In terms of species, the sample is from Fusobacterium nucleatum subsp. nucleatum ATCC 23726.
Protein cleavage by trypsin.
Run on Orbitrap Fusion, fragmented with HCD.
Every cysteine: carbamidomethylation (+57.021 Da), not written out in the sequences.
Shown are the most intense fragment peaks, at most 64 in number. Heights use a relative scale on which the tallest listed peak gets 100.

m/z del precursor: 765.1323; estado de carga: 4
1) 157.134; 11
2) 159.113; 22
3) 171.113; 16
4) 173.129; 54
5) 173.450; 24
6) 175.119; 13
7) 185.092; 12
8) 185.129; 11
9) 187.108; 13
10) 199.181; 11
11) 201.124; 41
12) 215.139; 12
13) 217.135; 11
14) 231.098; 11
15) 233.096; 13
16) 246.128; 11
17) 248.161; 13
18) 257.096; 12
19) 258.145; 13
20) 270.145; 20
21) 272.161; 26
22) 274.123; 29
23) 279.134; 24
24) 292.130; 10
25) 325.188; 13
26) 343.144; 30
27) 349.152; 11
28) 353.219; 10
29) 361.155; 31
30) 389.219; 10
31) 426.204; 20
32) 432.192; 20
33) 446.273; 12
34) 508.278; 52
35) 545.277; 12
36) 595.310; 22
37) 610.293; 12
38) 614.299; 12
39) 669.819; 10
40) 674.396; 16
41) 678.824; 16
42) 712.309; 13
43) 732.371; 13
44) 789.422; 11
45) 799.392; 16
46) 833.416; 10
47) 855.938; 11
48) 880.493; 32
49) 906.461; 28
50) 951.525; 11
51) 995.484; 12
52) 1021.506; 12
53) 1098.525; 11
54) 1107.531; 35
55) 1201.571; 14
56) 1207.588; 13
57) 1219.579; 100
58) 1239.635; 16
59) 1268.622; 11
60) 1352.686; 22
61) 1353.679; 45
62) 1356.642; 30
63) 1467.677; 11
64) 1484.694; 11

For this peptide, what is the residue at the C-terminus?
Lysine, K.

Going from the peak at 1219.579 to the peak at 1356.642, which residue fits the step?
Spacing 137.063 -> histidine (H), residue mass 137.059.

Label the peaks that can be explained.
157.134: LA-CO internal, 159.113: VS-CO internal, 171.113: AV internal, 173.129: SL-CO internal, 185.092: SP internal, 185.129: LA internal, 187.108: VS internal, 201.124: SL internal, 215.139: TL internal, 231.098: TE internal, 233.096: MT internal, 246.128: a2+, 248.161: y2+, 258.145: AVS internal, 272.161: SLA internal, 274.123: b2+, 343.144: b3-H2O+, 361.155: b3+, 432.192: CSLA internal, 508.278: y4+, 545.277: b5+, 595.310: y5+, 610.293: y11++, 669.819: y12-H2O++, 678.824: y12++, 732.371: y6+, 799.392: y14++, 833.416: y7+, 855.938: y15++, 906.461: y16++, 1021.506: y18++, 1098.525: y20-H2O++, 1107.531: y20++, 1201.571: y11-H2O+, 1207.588: y22++, 1219.579: y11+, 1356.642: y12+, 1467.677: y13-NH3+, 1484.694: y13+

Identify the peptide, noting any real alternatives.
LCSLAVSLGDTETLIQHPASMTHSPYTK (confidence 0.99)